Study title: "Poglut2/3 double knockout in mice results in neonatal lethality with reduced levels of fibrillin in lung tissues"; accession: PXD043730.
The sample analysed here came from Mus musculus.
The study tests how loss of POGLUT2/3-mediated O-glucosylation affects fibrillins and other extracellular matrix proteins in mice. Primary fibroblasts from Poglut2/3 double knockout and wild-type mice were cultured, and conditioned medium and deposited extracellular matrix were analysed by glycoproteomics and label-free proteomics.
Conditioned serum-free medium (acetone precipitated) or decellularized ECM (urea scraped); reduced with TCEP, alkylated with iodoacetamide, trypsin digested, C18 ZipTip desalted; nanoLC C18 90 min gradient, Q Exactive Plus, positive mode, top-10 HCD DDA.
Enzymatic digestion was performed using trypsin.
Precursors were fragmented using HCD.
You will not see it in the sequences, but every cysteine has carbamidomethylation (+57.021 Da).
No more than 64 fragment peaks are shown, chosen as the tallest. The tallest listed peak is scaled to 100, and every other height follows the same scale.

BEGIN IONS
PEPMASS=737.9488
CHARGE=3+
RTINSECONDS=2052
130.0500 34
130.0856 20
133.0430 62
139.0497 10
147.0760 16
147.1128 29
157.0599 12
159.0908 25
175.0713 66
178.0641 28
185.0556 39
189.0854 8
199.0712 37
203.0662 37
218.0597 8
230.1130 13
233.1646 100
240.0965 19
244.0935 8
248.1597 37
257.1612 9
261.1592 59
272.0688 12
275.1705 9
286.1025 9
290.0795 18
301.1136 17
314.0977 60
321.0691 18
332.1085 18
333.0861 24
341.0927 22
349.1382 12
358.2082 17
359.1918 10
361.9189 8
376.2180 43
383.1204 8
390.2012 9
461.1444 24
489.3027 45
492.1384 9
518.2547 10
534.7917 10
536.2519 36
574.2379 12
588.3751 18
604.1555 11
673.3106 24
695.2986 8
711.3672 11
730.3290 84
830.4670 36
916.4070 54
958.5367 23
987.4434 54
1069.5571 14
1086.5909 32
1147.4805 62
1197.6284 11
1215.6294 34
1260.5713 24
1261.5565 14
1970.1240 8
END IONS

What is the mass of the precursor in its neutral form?
Multiplying (m/z − 1.00728) by 3 gives a neutral mass of 2210.825 Da.

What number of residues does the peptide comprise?
It contains 18 residues.

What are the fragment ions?
y1 = 147.1128; y2 = 275.1705; y3 = 376.2180; y4 = 536.2519; y5 = 673.3106; y6 = 730.3290; y7 = 916.4070; y8 = 987.4434; y9 = 1147.4805; y9²⁺ = 574.2379; y10 = 1260.5713; b2 = 203.0662; b3 = 332.1085; b4 = 492.1384; y1-NH3 = 130.0856; y2-H2O = 257.1612; y3-H2O = 358.2082; y3-NH3 = 359.1918; b2-H2O = 185.0556; b3-H2O = 314.0977; a2 = 175.0713; internal CG = 218.0597; internal TQ = 230.1130; internal DQ = 244.0935; internal EC-H2O = 272.0688; internal EC = 290.0795; internal GDQ = 301.1136; internal CC = 321.0691; internal CGD = 333.0861; internal CGDQ = 461.1444; C(cam) immonium = 133.0430; W immonium = 159.0908

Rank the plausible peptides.
DSECCGDQLCAWGHCTQK
Confidence: 99%
Probably mixed in: FLEQQNQVLQTK, 2+, precursor 738.40. Ions: y2 = 248.1597; b2 = 261.1592; b3 = 390.2012; y4 = 489.3027; y5 = 588.3751; y7 = 830.4670; y8 = 958.5367; y9 = 1086.5909; y10 = 1215.6294